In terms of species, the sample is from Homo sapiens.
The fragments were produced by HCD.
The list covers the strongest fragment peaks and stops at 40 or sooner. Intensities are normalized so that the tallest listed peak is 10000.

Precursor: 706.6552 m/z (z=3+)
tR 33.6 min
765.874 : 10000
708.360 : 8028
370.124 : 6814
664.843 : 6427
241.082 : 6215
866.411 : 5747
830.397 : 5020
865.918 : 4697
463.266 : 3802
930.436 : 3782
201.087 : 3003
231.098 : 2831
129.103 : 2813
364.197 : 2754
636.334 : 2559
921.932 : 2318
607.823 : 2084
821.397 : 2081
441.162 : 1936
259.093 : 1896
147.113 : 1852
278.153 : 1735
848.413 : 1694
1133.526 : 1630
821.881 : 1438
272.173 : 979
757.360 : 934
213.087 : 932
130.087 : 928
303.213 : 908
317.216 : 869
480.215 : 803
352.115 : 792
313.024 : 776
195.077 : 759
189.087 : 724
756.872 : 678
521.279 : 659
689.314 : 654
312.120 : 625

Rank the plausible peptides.
EEEAEDSGGPGEDRETLGLK
Certainty: 0.99
Other contenders: none found

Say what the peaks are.
129.103 (y1-H2O) | 130.087 (y1-NH3) | 147.113 (y1) | 201.087 (internal-EA) | 231.098 (a2) | 241.082 (b2-H2O) | 259.093 (b2) | 317.216 (y3) | 370.124 (b3-H2O) | 441.162 (b4-H2O) | 607.823 (y11++) | 636.334 (y12++) | 664.843 (y13++) | 708.360 (y14++) | 756.872 (y15-H2O++) | 757.360 (y15-NH3++) | 765.874 (y15++) | 821.397 (y16-H2O++) | 821.881 (y16-NH3++) | 830.397 (y16++) | 865.918 (y17++) | 930.436 (y18++)